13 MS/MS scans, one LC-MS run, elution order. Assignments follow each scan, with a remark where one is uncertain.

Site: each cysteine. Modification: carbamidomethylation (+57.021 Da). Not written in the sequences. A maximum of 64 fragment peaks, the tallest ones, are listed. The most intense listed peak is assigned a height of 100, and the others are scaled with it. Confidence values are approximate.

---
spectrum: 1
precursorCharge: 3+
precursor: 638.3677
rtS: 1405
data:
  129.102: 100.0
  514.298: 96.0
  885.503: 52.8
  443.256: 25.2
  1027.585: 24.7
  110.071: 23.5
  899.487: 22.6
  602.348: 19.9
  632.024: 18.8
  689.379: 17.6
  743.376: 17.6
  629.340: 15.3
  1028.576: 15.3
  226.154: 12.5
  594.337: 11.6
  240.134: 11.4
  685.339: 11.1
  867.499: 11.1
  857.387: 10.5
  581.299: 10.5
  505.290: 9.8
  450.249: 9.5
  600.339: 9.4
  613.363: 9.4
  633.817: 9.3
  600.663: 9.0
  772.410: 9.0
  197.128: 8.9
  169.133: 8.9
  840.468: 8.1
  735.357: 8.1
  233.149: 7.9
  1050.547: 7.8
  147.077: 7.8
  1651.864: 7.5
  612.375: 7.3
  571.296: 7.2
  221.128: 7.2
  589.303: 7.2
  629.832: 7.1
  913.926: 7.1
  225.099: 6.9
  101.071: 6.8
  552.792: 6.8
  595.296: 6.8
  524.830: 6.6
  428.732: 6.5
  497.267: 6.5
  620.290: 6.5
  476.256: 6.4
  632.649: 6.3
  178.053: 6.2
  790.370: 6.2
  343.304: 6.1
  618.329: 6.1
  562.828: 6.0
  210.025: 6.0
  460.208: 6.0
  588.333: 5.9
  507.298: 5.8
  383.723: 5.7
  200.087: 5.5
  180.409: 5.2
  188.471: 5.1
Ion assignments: y_2 +TL 233.149, y_5 +KSG 505.290, y_6 +P 602.348, y_7 +S 689.379, y_9 +PV 885.503, y_9^2+ 443.256, y_10^2+ +K 507.298, b_5 612.375, b_8 +ASE 899.487, b_8^2+ 450.249, b_9 +K 1027.585, b_9^2+ 514.298, b_10^2+ +P 562.828, b_16^2+ 840.468, y_9-H2O 867.499, precursor-H2O^3+ 632.024, internal PV-CO 169.133, internal PV 197.128, internal KP 226.154
Sequence: VREVKASEKPVSPKSGTL as its M+1 isotope - 0.90
Molecular formula: C83H146N24O27; Neutral mass: 1912.081 Da (M+1 peak)

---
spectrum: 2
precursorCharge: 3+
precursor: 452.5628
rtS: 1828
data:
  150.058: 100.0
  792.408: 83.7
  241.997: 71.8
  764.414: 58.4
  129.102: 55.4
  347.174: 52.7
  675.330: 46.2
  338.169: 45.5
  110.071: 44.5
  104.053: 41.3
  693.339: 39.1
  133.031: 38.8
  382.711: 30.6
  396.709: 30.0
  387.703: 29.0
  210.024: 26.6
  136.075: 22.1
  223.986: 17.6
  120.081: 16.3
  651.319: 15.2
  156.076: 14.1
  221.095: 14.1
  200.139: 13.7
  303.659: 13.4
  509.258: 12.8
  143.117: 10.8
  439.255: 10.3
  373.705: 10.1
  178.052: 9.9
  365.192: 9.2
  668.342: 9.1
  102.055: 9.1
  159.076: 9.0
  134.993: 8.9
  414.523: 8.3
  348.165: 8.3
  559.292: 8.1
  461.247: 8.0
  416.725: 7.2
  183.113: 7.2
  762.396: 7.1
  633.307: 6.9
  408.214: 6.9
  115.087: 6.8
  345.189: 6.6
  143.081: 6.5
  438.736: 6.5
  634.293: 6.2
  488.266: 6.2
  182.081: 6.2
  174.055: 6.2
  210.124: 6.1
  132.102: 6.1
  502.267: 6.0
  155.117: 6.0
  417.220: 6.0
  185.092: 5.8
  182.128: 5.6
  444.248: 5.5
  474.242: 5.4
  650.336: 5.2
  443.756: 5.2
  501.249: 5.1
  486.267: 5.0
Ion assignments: y_1 +M 150.058, y_2 +A 221.095, b_3 +QVH 365.192, b_7 651.319, b_10^2+ +KAA 461.247, b_2-H2O 210.124, b_3-NH3 348.165, b_7-H2O 633.307, b_7-NH3 634.293, b_9-H2O^2+ 416.725, b_9-NH3^2+ 417.220, b_11-NH3^2+ 502.267, b_12-H2O^2+ 559.292, a_2 200.139, imm(M) 104.053, imm(H) 110.071
Sequence: QVHAGSAKAAVDAM - 0.90
Molecular formula: C56H94N18O19S; Neutral mass: 1354.667 Da

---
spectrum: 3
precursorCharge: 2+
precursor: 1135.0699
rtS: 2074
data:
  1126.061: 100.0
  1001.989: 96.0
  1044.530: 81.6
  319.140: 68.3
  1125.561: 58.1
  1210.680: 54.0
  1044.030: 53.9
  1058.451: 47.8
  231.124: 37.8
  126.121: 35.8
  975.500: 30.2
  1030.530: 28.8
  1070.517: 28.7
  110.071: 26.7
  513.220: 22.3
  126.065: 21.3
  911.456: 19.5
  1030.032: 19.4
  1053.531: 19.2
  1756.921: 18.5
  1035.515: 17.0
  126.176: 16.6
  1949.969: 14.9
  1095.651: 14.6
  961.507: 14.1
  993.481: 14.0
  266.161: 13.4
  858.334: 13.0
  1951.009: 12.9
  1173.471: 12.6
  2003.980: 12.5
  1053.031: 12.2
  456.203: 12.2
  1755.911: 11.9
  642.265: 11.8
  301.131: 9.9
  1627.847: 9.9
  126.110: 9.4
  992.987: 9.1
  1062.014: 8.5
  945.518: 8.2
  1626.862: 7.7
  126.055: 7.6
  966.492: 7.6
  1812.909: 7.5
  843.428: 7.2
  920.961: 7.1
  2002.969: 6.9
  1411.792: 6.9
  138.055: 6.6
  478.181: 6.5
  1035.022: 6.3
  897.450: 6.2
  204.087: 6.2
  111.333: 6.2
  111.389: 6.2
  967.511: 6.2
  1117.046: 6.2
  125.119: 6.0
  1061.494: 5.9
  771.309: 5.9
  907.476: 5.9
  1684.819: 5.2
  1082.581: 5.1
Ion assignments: y_2 +HY 319.140, y_3 +H 456.203, y_4 +G 513.220, y_5 +E 642.265, y_6 +E 771.309, y_7 +S 858.334, y_9 +SI 1058.451, y_10 +D 1173.471, y_17 2002.969, y_17^2+ 1001.989, y_18^2+ +H 1070.517, b_2 +KH 266.161, b_9 1095.651, b_10 +D 1210.680, b_14 1626.862, b_15 +E 1755.911, b_17^2+ +GH 975.500, b_18^2+ +H 1044.030, y_2-H2O 301.131, y_17-H2O^2+ 992.987, y_17-NH3^2+ 993.481, y_18-NH3^2+ 1062.014, b_17-H2O^2+ 966.492, b_18-H2O^2+ 1035.022, b_18-NH3^2+ 1035.515, precursor-H2O^2+ 1125.561, precursor-NH3^2+ 1126.061, imm(H) 110.071, b_18^2+ isotope 1044.530, b_15 isotope 1756.921, y_17 isotope 2003.980
Sequence: KHPNIVRLHDSISEEGHHY as its M+1 isotope - 0.99
Molecular formula: C99H150N32O30; Neutral mass: 2268.125 Da (M+1 peak)

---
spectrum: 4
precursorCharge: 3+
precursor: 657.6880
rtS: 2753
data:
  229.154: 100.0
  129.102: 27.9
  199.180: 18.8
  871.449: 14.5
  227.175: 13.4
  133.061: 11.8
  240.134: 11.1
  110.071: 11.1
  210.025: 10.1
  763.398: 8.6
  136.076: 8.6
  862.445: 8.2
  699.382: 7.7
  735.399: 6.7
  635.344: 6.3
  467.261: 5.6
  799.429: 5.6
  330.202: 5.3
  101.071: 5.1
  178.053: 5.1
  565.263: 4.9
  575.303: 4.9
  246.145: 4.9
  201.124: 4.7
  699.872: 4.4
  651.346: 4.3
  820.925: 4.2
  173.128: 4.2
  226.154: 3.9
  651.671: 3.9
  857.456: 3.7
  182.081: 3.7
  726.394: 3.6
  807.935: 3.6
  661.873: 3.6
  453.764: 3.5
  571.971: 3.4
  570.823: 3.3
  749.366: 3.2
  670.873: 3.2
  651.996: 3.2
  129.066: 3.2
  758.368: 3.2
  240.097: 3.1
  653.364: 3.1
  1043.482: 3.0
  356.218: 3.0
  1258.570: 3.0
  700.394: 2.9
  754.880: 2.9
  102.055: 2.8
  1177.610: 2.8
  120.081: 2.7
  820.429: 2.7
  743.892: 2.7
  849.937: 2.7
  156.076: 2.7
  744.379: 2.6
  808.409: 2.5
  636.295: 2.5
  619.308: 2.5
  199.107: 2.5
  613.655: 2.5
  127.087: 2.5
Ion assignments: y_2 +PL 229.154, y_3 +T 330.202, b_2 +LL 227.175, b_3 +E 356.218, b_9^2+ 467.261, b_16^2+ 820.429, a_2 199.180, precursor-NH3^3+ 651.346, internal GA-CO 101.071, internal GA 129.066, internal TP 199.107, imm(E) 102.055, imm(H) 110.071, imm(Y) 136.076, b_16^2+ isotope 820.925
Sequence: LLEKGASPHATAKN[Deamidated]GYTPL as its M+2 isotope - 0.75; alternatively LLEKGASPHATAKNGYTPL as its M+3 isotope - 0.10
The extra dalton could be deamidation or an isotope peak.
Neutral mass: 1970.042 Da (M+2 peak)

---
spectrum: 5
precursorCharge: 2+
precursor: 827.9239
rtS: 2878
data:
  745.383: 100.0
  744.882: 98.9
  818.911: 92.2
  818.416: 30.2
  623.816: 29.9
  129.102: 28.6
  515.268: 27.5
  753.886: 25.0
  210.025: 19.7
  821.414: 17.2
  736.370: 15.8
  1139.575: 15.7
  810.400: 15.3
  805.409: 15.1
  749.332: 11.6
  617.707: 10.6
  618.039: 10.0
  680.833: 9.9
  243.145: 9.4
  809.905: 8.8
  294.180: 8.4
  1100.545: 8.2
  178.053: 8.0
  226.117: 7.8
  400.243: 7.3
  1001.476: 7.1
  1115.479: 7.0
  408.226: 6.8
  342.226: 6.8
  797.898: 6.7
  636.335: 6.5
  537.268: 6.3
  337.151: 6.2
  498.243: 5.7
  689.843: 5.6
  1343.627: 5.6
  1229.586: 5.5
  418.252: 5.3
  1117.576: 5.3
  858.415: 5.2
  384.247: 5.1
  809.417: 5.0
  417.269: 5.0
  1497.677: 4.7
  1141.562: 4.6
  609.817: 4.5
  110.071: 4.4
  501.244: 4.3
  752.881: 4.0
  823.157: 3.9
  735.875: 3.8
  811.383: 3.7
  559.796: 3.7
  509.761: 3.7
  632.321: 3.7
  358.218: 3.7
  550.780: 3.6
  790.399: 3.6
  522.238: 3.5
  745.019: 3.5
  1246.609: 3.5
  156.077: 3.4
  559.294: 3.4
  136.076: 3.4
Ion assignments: y_2 +KF 294.180, y_3 +N 408.226, y_4 +E 537.268, y_5 +V 636.335, y_10 1139.575, b_3 +RSR 400.243, b_4 +D 515.268, b_9^2+ 509.761, b_10 +V 1117.576, b_10^2+ 559.294, b_11 +E 1246.609, b_11^2+ 623.816, b_12^2+ +N 680.833, b_13^2+ +K 744.882, b_4-NH3 498.243, b_9-NH3 1001.476, b_9-NH3^2+ 501.244, b_10-NH3 1100.545, b_10-NH3^2+ 550.780, b_11-NH3 1229.586, b_12-NH3 1343.627, b_13-H2O^2+ 735.875, b_13-NH3^2+ 736.370, precursor-H2O^2+ 818.416, precursor-NH3^2+ 818.911, internal NK 243.145, b_10^2+ isotope 559.796, b_13^2+ isotope 745.383
Sequence: RSRDMTTGIVENKF as its M+1 isotope - 0.99
Molecular formula: C69H116N22O23S; Neutral mass: 1653.833 Da (M+1 peak)

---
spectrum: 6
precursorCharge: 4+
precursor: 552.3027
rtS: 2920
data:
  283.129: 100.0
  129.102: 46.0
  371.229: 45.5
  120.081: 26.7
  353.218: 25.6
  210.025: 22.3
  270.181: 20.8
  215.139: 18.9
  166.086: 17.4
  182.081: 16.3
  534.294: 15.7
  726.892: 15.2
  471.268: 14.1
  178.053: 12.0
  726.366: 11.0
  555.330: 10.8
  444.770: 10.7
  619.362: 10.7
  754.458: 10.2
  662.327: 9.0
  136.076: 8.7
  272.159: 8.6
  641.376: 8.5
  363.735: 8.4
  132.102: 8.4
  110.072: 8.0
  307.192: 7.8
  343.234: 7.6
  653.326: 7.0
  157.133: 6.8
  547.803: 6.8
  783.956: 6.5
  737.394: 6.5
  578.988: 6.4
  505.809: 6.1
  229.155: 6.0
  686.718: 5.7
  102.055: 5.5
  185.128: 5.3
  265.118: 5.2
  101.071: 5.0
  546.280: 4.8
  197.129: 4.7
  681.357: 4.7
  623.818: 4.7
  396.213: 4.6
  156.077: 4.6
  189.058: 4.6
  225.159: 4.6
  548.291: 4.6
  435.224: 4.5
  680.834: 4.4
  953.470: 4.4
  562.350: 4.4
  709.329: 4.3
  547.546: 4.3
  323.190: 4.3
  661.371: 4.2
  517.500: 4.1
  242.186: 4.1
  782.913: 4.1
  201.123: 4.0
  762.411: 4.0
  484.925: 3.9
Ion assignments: y_1 +F 166.086, y_6 737.394, y_8 +SE 953.470, y_11^2+ +QIE 662.327, y_13^2+ +IK 782.913, y_15^3+ +VA 578.988, b_4 471.268, b_6 +VA 641.376, b_7 +I 754.458, b_9^2+ +KQ 505.809, b_10^2+ +I 562.350, y_11-H2O^2+ 653.326, precursor-H2O^4+ 547.546, precursor-NH3^4+ 547.803, imm(Q) 101.071, imm(E) 102.055, imm(F) 120.081
Sequence: RAKDVAIKQIESESERKAF as its M+1 isotope - 0.90
Molecular formula: C95H161N29O31; Neutral mass: 2205.182 Da (M+1 peak)

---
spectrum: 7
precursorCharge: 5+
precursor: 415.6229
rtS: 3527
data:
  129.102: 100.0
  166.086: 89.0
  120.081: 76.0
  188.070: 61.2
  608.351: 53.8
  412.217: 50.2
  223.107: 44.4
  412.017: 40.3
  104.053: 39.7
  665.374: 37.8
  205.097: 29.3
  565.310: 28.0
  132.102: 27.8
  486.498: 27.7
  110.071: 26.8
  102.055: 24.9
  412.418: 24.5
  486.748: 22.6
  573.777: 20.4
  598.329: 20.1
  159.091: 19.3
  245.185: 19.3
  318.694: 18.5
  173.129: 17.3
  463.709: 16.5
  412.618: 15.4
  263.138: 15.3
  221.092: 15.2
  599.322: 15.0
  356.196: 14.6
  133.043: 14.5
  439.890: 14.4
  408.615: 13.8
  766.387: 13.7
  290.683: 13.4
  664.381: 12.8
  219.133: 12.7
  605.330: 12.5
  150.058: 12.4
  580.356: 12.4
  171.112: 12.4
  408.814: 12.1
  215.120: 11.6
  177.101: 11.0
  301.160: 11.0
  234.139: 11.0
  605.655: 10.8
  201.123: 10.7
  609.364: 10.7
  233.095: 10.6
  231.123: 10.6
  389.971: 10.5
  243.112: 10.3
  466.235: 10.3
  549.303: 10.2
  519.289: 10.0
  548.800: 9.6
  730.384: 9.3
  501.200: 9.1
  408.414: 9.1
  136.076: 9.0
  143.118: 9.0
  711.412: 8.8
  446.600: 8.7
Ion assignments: y_1 +L 132.102, y_2 +S 219.133, y_3 +H 356.196, y_5 +NK 598.329, y_6 +L 711.412, y_12^3+ 446.600, y_14^3+ +SM 519.289, y_2-H2O 201.123, b_2-NH3 243.112, b_4-NH3 501.200, precursor-NH3^5+ 412.017, imm(E) 102.055, imm(M) 104.053, imm(H) 110.071, precursor-NH3^5+ isotope 412.217, precursor-NH3^5+ 2nd isotope 412.418, precursor-NH3^5+ 3rd isotope 412.618
Sequence: KMEESMKKAAEVLNKHSL as its M+1 isotope - 0.90
Molecular formula: C88H153N25O28S2; Neutral mass: 2073.078 Da (M+1 peak)

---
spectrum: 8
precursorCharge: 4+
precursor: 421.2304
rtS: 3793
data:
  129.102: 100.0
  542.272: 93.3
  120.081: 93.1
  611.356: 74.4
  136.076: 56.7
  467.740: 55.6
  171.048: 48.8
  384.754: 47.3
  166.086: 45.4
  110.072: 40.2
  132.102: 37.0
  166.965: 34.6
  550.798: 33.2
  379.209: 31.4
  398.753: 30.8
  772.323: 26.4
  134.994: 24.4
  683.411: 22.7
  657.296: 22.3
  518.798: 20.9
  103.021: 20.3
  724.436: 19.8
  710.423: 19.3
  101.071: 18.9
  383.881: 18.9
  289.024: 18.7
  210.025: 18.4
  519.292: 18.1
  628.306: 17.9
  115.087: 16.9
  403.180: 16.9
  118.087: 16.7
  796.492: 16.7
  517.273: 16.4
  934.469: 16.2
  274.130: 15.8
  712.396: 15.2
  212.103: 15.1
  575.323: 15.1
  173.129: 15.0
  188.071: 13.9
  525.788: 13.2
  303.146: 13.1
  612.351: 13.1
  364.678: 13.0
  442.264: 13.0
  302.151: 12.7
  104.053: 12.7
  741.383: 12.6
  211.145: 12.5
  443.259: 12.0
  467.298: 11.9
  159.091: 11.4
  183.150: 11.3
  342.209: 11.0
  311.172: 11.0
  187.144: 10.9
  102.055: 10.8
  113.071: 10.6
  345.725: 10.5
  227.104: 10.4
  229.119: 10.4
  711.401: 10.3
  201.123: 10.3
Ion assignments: y_1 +F 166.086, y_3 +RG 379.209, y_4 +Y 542.272, y_5 +D 657.296, y_6 +N[Deamidated] 772.323, b_6 683.411, b_6^2+ 342.209, b_7 +L 796.492, b_7^2+ 398.753, imm(E) 102.055, imm(F) 120.081, imm(Y) 136.076
Sequence: IKKESPLLN[Deamidated]DYRGF as its M+1 isotope - 0.90
Molecular formula: C77H121N19O23; Neutral mass: 1680.892 Da (M+1 peak)

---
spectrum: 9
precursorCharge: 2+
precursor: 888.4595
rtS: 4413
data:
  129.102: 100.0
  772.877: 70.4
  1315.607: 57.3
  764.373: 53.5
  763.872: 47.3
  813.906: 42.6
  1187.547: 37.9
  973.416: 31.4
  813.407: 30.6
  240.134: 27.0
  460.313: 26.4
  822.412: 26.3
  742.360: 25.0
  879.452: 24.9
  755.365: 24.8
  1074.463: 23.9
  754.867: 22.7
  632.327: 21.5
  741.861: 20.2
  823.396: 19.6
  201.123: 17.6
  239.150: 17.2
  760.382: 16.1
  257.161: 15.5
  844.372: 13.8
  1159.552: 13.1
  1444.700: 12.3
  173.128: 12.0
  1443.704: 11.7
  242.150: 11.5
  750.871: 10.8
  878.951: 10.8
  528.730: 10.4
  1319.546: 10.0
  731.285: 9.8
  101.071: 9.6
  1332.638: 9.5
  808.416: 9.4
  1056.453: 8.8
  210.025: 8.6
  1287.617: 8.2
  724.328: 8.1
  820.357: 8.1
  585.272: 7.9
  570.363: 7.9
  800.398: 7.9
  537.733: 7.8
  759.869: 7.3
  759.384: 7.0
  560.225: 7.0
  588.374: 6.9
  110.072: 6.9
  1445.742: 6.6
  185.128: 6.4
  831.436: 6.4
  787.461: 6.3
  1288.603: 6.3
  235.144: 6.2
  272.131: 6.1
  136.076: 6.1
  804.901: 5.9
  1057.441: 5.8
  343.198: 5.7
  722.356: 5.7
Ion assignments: y_4 460.313, y_5 +Q 588.374, b_4 560.225, b_6 +GN 731.285, b_7 +L 844.372, b_8 +E 973.416, b_9 +T 1074.463, b_9^2+ 537.733, b_10 +L 1187.547, b_11 +Q 1315.607, b_12 +K 1443.704, b_12^2+ 722.356, b_13^2+ +T 772.877, b_14^2+ +V 822.412, y_5-H2O 570.363, b_9-H2O 1056.453, b_9-NH3 1057.441, b_9-H2O^2+ 528.730, b_10-H2O^2+ 585.272, b_13-H2O^2+ 763.872, b_14-H2O^2+ 813.407, b_14-NH3^2+ 813.906, a_10 1159.552, a_11 1287.617, precursor-H2O^2+ 878.951, precursor-NH3^2+ 879.452, internal TV-CO 173.128, internal TV 201.123, internal LQ 242.150, internal QK 257.161, internal TLQ 343.198, imm(Q) 101.071, b_13-H2O^2+ isotope 764.373, b_12 isotope 1444.700
Sequence: DRCQGNLETLQKTVL as its M+1 isotope - 0.99
Molecular formula: C73H127N23O26S; Neutral mass: 1774.904 Da (M+1 peak)

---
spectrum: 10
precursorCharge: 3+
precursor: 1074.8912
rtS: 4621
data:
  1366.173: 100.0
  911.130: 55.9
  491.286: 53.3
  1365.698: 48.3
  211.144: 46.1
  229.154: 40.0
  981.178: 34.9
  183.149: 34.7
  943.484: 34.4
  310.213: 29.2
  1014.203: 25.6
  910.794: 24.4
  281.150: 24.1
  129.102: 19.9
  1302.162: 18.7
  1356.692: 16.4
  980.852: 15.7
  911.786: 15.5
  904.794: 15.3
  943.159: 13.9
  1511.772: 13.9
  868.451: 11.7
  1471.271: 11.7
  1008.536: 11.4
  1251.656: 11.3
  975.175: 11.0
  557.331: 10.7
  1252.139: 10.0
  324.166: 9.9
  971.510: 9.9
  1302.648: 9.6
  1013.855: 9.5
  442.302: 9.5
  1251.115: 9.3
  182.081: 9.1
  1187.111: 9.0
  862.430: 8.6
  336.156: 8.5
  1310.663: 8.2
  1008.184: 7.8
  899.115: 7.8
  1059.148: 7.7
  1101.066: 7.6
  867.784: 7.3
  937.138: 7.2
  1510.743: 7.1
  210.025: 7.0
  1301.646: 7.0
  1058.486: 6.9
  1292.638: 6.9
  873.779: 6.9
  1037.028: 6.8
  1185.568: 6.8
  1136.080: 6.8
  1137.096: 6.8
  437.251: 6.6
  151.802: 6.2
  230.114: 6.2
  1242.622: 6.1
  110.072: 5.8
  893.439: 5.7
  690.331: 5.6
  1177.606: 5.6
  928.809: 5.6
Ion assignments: y_1 +Y 182.081, y_2 +V 281.150, y_4 +PI 491.286, b_4 442.302, b_5 +D 557.331, b_19^2+ 1101.066, b_21^2+ +AT 1187.111, b_23^2+ +ET 1302.162, b_24^2+ +Q 1366.173, b_26^2+ +PI 1471.271, b_22-H2O^2+ 1242.622, b_27-H2O^2+ 1511.772, internal PIV 310.213
Sequence: LTKVDKLDASESLRKEEEQ[Deamidated]ATETQPIVY as its M+1 isotope - 0.65; alternatively LTKVDKLDASESLRKEEEQATETQPIVY as its M+2 isotope - 0.25
The extra dalton could be deamidation or an isotope peak.
Neutral mass: 3221.652 Da (M+1 peak)

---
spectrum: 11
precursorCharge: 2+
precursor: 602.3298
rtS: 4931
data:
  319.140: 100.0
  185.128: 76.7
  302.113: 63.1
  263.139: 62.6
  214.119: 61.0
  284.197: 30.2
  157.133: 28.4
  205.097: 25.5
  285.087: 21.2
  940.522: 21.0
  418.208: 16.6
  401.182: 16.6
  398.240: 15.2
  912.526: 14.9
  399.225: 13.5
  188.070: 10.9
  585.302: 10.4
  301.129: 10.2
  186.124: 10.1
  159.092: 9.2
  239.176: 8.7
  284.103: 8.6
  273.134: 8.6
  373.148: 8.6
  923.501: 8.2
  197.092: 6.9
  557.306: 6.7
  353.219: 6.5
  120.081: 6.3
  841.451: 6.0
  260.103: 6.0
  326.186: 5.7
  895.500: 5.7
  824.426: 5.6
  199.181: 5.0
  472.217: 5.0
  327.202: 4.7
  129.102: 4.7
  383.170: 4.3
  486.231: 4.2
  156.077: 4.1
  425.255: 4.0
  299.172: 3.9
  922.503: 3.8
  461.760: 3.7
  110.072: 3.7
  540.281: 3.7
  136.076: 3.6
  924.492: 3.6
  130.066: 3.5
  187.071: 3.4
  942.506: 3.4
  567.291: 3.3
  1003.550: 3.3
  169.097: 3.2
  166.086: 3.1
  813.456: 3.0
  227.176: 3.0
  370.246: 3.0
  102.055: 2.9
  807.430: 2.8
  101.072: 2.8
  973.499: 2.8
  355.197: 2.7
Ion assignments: y_1 +F 166.086, y_2 +P 263.139, y_9 1003.550, b_8 841.451, b_9 +V 940.522, b_8-NH3 824.426, b_9-H2O 922.503, b_9-NH3 923.501, b_9-H2O^2+ 461.760, a_1 101.072, a_8 813.456, a_9 912.526, imm(F) 120.081
Sequence: QAISRDGIVPF as its M+1 isotope - 0.40; alternatively KVNGTQVNVPF as its M+1 isotope - 0.05
More than one sequence is compatible with the scan.
Neutral mass: 1202.645 Da (M+1 peak)

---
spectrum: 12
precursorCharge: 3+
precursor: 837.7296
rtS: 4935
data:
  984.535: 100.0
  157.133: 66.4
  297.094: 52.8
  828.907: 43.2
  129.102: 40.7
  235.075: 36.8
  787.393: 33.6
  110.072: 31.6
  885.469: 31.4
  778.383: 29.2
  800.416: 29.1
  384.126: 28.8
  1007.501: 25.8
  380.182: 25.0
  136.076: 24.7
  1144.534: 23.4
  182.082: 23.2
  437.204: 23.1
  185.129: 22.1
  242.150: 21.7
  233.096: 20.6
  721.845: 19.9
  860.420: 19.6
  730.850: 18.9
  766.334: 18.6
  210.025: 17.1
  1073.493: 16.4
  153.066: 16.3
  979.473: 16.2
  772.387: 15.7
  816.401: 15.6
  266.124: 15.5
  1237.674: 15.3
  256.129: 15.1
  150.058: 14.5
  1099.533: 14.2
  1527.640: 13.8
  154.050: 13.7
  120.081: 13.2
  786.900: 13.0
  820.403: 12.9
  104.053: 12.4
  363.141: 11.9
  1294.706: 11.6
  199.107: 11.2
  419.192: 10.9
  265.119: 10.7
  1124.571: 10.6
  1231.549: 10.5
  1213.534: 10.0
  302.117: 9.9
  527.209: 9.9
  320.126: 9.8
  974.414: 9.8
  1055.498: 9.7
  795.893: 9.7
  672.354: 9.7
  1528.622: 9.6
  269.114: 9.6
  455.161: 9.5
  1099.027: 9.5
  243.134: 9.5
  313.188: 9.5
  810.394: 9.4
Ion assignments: y_1 +M 150.058, y_2 +M[Oxidation] 297.094, y_3 +S 384.126, y_4 +A 455.161, y_14 1527.640, b_2 +AI 185.129, b_3 +G 242.150, b_4 +A 313.188, b_8 772.387, b_9 +L 885.469, b_10 +V 984.535, b_19^2+ 979.473, y_2-CH4SO 233.096, y_3-CH4SO 320.126, b_22-NH3^2+ 1099.533, a_2 157.133, precursor-CH4SO^3+ 816.401, internal GFDV 419.192, internal PADNE 527.209, imm(M) 104.053, imm(F) 120.081
Sequence: AIGASEDKLVPADNEKGFDVASM[Oxidation]M - 0.85; alternatively AIGASEDKLVPADNEKGFDVASMM[Oxidation] - 0.05
The fragments leave the site open.
Molecular formula: C106H171N27O39S2; Neutral mass: 2510.167 Da

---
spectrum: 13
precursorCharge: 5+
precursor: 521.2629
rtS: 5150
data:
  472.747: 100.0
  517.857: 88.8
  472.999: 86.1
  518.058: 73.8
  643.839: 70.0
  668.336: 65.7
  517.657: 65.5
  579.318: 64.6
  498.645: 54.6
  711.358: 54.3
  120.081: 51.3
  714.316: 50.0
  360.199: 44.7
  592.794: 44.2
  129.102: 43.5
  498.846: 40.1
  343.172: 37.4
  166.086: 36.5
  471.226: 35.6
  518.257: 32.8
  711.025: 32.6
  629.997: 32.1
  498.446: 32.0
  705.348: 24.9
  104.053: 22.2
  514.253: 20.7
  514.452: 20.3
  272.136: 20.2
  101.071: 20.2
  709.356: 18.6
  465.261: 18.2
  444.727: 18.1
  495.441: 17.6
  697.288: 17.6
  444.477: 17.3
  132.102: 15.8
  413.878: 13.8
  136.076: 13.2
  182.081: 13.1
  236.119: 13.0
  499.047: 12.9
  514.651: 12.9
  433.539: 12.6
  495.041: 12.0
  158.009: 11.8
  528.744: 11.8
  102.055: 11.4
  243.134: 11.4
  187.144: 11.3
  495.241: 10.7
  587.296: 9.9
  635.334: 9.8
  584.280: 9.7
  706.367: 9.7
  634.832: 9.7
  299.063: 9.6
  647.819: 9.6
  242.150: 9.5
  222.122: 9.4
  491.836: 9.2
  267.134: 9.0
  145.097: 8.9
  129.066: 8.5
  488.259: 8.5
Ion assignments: y_1 +L 132.102, y_7^2+ 465.261, y_9^2+ +DI 579.318, y_10^2+ +E 643.839, y_11^2+ +M 709.356, y_15^3+ 629.997, y_16^3+ +D 668.336, y_17^3+ +Q 711.025, b_2 +RD 272.136, b_3 +A 343.172, b_4 +Q 471.226, b_4^2+ 236.119, b_6 +QD 714.316, b_9^2+ +ARD 528.744, b_10^2+ +K 592.794, y_2-H2O 243.134, y_10-H2O^2+ 634.832, b_6-NH3 697.288, b_10-NH3^2+ 584.280, precursor-NH3^5+ 517.657, imm(Q) 101.071, imm(E) 102.055, imm(M) 104.053, precursor-NH3^5+ isotope 517.857, precursor-NH3^5+ 2nd isotope 518.058, precursor-NH3^5+ 3rd isotope 518.257, y_10-H2O^2+ isotope 635.334, y_17^3+ isotope 711.358
Sequence: RDAQQDARDKMEDIERQVREL as its M+1 isotope - 0.99
Molecular formula: C104H177N37O39S; Neutral mass: 2601.278 Da (M+1 peak)

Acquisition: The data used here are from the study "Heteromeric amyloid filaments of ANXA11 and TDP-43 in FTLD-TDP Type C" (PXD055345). Biological source: Homo sapiens. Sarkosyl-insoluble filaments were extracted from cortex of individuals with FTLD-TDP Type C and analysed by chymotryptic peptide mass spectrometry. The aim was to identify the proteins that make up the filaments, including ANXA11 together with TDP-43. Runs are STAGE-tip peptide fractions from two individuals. The sample: material: prefrontal cortex, sarkosyl-insoluble filament extract; clinical group: FTLD-TDP type C; extract: sarkosyl-insoluble, chymotrypsin digest; fraction: 3. Protease for the digest: chymotrypsin. Acquisition details: instrument Q Exactive Plus, fragmentation HCD.